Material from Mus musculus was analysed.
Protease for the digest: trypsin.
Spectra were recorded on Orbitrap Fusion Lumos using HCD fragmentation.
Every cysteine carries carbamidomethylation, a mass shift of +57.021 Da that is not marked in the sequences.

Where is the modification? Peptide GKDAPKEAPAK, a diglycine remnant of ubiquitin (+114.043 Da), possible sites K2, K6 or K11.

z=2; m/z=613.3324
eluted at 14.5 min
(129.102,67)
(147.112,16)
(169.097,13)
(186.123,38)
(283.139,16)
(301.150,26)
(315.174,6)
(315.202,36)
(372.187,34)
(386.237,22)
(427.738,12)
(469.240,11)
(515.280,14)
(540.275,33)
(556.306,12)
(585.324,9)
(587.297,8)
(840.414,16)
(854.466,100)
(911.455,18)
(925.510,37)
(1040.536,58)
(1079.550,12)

K6 is the modified position, so the peptide reads GKDAPK(gg)EAPAK. On the basis of b2 at 186.123, y7 at 854.466 and y9 at 1040.536, the site that fits is K6, not K2. y3 at 315.202, y4 at 386.237 and b10++ at 540.275: consistent with K6, not with K11.

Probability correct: 0.99
Annotated peaks:
- 147.112: y1
- 315.202: y3
- 386.237: y4
- 515.280: y5
- 854.466: y7
- 427.738: y7++
- 925.510: y8
- 1040.536: y9
- 186.123: b2
- 301.150: b3
- 372.187: b4
- 469.240: b5
- 840.414: b7
- 911.455: b8
- 1079.550: b10
- 540.275: b10++
- 129.102: y1-H2O
- 169.097: b2-NH3
- 283.139: b3-H2O